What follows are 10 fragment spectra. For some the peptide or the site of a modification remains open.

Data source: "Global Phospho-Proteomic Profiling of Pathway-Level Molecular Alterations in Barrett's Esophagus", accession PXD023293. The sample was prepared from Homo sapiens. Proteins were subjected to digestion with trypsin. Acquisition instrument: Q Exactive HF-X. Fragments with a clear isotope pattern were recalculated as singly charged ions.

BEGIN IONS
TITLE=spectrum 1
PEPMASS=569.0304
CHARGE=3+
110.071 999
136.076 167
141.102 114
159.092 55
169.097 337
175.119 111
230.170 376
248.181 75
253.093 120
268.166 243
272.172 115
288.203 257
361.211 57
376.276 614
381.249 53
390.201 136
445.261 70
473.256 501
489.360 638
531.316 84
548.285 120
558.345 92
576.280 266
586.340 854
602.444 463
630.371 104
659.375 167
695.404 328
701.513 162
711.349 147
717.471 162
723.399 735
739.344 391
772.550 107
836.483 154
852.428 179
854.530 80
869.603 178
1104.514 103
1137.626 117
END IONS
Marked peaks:
mz,ion
376.276,y1+ +K[+229.1629]
489.360,y2+ +L
602.444,y3+ +I
701.513,y4+ +V
772.550,y5+ +A
869.603,y6+ +P
473.256,b2+ +[+229.1629]-NE
586.340,b3+ +L
723.399,b4+ +H
836.483,b5+ +L
445.261,a2+
558.345,a3+
695.404,a4+
141.102,internal-PA-CO
169.097,internal-PA
268.166,internal-PAV
381.249,internal-LPAV
110.071,immonium H
230.170,whole tag
ID: [+229.1629]-NELHLPAVILK[+229.1629], near certain, 99%
Modified residues: a TMT 6/10/11-plex tag on the N-terminus and a TMT 6/10/11-plex tag on K11
Molecular formula: C74[13C]8H139N17[15N]2O19
Mass error: -0.6 ppm
Explained intensity: 70%
From protein: Rho GTPase-activating protein 1 (ARHGAP1, Q07960)

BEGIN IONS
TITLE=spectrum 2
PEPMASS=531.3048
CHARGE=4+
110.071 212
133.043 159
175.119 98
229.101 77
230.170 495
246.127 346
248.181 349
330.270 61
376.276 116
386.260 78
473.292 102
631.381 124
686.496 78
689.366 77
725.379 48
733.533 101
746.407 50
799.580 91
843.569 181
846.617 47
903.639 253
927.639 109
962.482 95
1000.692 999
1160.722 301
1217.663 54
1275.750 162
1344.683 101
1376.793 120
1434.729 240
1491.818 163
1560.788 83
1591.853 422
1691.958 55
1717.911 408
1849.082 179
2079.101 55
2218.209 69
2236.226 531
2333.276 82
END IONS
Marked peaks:
mz,ion
376.276,y1+ +K[+229.1629]
733.533,y2+ +K[+229.1629]
846.617,y3+ +I
903.639,y4+ +G
1000.692,y5+ +P
1160.722,y6+ +C[+57.0215]
1275.750,y7+ +D
1376.793,y8+ +T
1491.818,y9+ +D
1849.082,y10+ +K[+229.1629]
631.381,b3+ +C[+57.0215]LK[+229.1629]
746.407,b4+ +D
962.482,b6+ +TD
133.043,a1+
246.127,a2+
473.292,internal-K[+229.1629]D
689.366,internal-K[+229.1629]DTD
230.170,whole tag
ID: C[+57.0215]LK[+229.1629]DTDC[+57.0215]PGIK[+229.1629]K[+229.1629], near certain, 99%
Modified residues: carbamidomethylation on C1, a TMT 6/10/11-plex tag on K3, carbamidomethylation on C7, a TMT 6/10/11-plex tag on K11 and a TMT 6/10/11-plex tag on K12
Molecular formula: C83[13C]12H163N20[15N]3O26S2
Mass error: +0.3 ppm
Explained intensity: 53%
From protein: Elafin (PI3, P19957)

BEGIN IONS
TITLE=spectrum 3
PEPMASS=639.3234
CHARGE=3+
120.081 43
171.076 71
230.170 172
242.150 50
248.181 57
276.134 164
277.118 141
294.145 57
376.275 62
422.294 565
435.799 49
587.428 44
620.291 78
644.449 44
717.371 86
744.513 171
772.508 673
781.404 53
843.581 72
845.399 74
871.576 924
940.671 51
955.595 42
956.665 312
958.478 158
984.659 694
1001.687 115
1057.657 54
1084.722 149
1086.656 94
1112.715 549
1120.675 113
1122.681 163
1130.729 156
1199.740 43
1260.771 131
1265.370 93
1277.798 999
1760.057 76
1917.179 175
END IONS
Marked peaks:
mz,ion
717.371,y7+
620.291,b4+
845.399,b7+ +PAG
958.478,b8+ +I
781.404,b7-CH4SO+
230.170,whole tag
ID: [+229.1629]-GEM[+15.9949]GPAGIP[+15.9949]GAP[+15.9949]GLMGAR, long shot, 30% / [+229.1629]-GEM[+15.9949]GPAGIP[+15.9949]GAPGLM[+15.9949]GAR, long shot, 5%

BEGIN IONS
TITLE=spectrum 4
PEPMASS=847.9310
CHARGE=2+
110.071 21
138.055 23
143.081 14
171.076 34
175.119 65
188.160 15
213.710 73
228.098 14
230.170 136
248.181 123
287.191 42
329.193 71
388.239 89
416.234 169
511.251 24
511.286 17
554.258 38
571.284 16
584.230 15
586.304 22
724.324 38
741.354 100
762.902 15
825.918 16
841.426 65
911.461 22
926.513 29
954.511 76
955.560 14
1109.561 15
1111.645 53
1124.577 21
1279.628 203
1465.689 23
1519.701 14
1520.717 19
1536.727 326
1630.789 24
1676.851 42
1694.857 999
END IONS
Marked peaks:
mz,ion
175.119,y1+ +R
571.284,y5+
741.354,y7+ +P[+15.9949]G
911.461,y9+ +GL
1109.561,y11+ +PT
1279.628,y13+ +P[+15.9949]G
287.191,b1+ +[+229.1629]-G
416.234,b2+ +E
586.304,b4+ +P[+15.9949]G
841.426,b7+ +PTG
954.511,b8+ +L
1124.577,b10+ +P[+15.9949]G
554.258,y5-NH3+
724.324,y7-NH3+
388.239,a2+
926.513,a8+
1694.857,precursor+
230.170,whole tag
ID: [+229.1629]-GEP[+15.9949]GPTGLP[+15.9949]GPP[+15.9949]GER, likely, 70%

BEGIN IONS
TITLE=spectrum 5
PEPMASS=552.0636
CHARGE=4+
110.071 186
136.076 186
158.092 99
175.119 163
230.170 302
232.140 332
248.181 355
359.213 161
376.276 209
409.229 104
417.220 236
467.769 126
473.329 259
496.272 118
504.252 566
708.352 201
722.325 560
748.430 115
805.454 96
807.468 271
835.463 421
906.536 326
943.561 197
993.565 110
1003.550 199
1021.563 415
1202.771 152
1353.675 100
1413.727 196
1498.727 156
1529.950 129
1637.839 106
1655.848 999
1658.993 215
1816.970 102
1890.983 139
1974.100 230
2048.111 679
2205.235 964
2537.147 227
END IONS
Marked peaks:
mz,ion
175.119,y1+ +R
232.140,y2+ +G
359.213,b1+ +[+229.1629]-E
1202.771,b4+ +K[+229.1629]K[+229.1629]E
1529.950,b7+ +VVE
1658.993,b8+ +E
1974.100,b11+ +AEN[+0.9840]
158.092,y1-NH3+
2205.235,precursor+
230.170,whole tag
ID: [+229.1629]-EK[+229.1629]K[+229.1629]EVVEEAEN[+0.9840]GR, likely, 65%

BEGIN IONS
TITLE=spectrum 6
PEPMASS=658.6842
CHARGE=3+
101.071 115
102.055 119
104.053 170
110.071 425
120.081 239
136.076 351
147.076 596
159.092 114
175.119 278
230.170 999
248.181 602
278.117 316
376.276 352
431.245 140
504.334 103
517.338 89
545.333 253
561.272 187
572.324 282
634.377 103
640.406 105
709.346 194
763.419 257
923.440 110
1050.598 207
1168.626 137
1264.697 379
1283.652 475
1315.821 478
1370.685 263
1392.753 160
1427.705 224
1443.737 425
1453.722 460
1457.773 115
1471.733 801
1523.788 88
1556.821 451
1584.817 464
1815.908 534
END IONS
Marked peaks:
mz,ion
175.119,y1+ +R
709.346,y5+
923.440,y7+ +VD
431.245,b2+ +[+229.1629]-NS
1050.598,b5+ +FK[+229.1629]D
1264.697,b7+ +VD
1392.753,b8+ +Q
1523.788,b9+ +M
101.071,immonium Q
104.053,immonium M
120.081,immonium F
230.170,whole tag
ID: [+229.1629]-NSFK[+229.1629]DVDQMFQR with an M+1 precursor, near certain, 99%
Modified residues: a TMT 6/10/11-plex tag on the N-terminus and a TMT 6/10/11-plex tag on K4
Molecular formula: C81[13C]8H139N21[15N]2O25S
Explained intensity: 25%
From protein: Guanylate-binding protein 2 (GBP2, P32456)

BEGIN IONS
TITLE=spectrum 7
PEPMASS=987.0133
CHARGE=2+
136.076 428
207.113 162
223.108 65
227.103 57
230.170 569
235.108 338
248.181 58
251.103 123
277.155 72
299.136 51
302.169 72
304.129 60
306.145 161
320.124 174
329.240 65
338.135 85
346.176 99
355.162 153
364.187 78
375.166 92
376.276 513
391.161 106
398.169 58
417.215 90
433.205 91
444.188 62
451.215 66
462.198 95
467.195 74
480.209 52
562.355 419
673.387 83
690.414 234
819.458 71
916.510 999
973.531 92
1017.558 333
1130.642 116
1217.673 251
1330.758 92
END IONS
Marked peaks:
mz,ion
376.276,y1+ +K[+229.1629]
562.355,y2+ +W
690.414,y3+ +Q
819.458,y4+ +E
916.510,y5+ +P
1017.558,y6+ +T
1130.642,y7+ +L
1217.673,y8+ +S
1330.758,y9+ +L
235.108,b2+ +YA
306.145,b3+ +A
480.209,b5+ +SS
673.387,y3-NH3+
375.166,b4-H2O+
462.198,b5-H2O+
207.113,a2+
223.108,internal-SY-CO
227.103,internal-PE
251.103,internal-SY
277.155,internal-YL
302.169,internal-SLT
320.124,internal-SSY-H2O
338.135,internal-SSY
346.176,internal-SYL-H2O
355.162,internal-PEQ
364.187,internal-SYL
444.188,internal-EQW
136.076,immonium Y
230.170,whole tag
ID: YAASSYLSLTPEQWK[+229.1629], near certain, 99%
Modified residues: a TMT 6/10/11-plex tag on K15
Molecular formula: C89[13C]4H138N19[15N]O27
Mass error: -1.2 ppm
Explained intensity: 88%

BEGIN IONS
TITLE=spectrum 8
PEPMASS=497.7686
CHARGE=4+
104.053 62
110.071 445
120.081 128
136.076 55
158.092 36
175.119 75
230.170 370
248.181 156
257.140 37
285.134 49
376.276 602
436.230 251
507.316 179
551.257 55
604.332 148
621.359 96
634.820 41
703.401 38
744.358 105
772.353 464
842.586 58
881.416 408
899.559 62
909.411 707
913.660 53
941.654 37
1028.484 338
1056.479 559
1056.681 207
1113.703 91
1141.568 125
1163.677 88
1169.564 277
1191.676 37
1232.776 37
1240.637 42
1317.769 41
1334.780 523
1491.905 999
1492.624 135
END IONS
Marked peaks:
mz,ion
376.276,y1+ +K[+229.1629]
507.316,y2+ +M
621.359,y3+ +N
772.353,b5+
909.411,b6+ +H
1056.479,b7+ +F
1169.564,b8+ +L
634.820,b9++ +V
604.332,y3-NH3+
703.401,y4-NH3+
744.358,a5+
881.416,a6+
1028.484,a7+
1141.568,a8+
257.140,internal-HF-CO
285.134,internal-HF
104.053,immonium M
110.071,immonium H
120.081,immonium F
136.076,immonium Y
230.170,whole tag
ID: YREWHHFLVVNMK[+229.1629], near certain, 99%
Modified residues: a TMT 6/10/11-plex tag on K13
Molecular formula: C91[13C]4H139N24[15N]O20S
Mass error: -0.0 ppm
Explained intensity: 64%
From protein: Phosphatidylethanolamine-binding protein 1 (PEBP1, P30086)

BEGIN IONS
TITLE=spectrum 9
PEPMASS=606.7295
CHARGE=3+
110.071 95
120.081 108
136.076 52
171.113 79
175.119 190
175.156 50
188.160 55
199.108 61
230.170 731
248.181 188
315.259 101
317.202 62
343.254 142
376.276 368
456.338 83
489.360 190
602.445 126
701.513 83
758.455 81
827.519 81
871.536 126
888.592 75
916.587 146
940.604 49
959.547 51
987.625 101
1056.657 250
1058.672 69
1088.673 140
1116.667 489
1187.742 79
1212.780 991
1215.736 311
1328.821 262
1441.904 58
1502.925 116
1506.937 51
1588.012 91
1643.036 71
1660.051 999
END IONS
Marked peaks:
mz,ion
376.276,y1+ +K[+229.1629]
489.360,y2+ +L
602.445,y3+ +L
701.513,y4+ +V
317.202,b1+ +[+229.1629]-S
916.587,b4+ +LK[+229.1629]E
987.625,b5+ +A
1116.667,b6+ +E
1215.736,b7+ +V
1328.821,b8+ +L
1441.904,b9+ +L
888.592,a4+
1088.673,a6+
1187.742,a7+
230.170,whole tag
ID: [+229.1629]-SLK[+229.1629]EAEVLLK[+229.1629] with an M+1 precursor, near certain, 99%
Modified residues: a TMT 6/10/11-plex tag on the N-terminus, a TMT 6/10/11-plex tag on K3 and a TMT 6/10/11-plex tag on K10
Molecular formula: C75[13C]12H152N15[15N]3O22
Explained intensity: 43%

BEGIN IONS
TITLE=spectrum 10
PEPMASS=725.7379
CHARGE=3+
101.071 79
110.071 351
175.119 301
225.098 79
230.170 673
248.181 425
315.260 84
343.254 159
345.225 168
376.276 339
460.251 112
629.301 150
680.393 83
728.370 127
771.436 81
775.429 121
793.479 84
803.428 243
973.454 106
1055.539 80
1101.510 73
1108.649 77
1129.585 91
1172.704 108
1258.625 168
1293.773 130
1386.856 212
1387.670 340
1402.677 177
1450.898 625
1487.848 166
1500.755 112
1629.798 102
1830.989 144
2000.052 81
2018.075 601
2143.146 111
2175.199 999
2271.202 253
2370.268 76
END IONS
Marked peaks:
mz,ion
175.119,y1+ +R
345.225,y3+ +AV
460.251,y4+ +D
1172.704,b6+
1487.848,b9+ +ISD
1830.989,b12+ +IDD
2175.199,precursor+
101.071,immonium Q
230.170,whole tag
ID: [+229.1629]-SQLK[+229.1629]EQISDIDDAVR, likely, 70%